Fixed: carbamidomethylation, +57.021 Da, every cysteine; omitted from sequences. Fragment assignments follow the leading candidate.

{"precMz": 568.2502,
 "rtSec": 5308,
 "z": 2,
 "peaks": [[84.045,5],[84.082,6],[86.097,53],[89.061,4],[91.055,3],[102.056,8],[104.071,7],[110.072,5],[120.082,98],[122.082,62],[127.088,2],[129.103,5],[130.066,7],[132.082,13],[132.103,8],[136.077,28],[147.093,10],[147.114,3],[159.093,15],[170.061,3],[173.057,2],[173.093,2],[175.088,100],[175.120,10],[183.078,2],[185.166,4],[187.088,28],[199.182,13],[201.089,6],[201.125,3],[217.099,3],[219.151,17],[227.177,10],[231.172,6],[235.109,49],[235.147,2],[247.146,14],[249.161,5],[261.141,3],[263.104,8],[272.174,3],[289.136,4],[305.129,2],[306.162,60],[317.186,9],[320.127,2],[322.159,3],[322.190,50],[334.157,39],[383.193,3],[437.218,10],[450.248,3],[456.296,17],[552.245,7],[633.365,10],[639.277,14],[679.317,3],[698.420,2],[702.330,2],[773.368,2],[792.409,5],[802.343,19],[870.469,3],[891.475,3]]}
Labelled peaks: 120.082 imm(F); 136.077 imm(Y); 159.093 imm(W); 175.120 y1; 306.162 a2; 322.190 y2; 334.157 b2; 437.218 y3; 552.245 y4; 639.277 y5; 802.343 y6
Putative peptide: FWYSN(+0.98)DFR
ID confidence: confident, 99%
Calculated mass: 1134.4771 Da | Share of listed intensity explained: 38% | Bond coverage: 6 of 7 | Residues whose order the peaks leave open: F1-W2

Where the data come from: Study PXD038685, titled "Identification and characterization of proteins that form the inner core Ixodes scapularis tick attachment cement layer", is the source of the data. Species in the dataset: Ixodes scapularis and Oryctolagus cuniculus. Sample conditions: extract: urea protein extract, trypsin digest. Proteins were cut into peptides with trypsin. Instrument used: Q Exactive HF.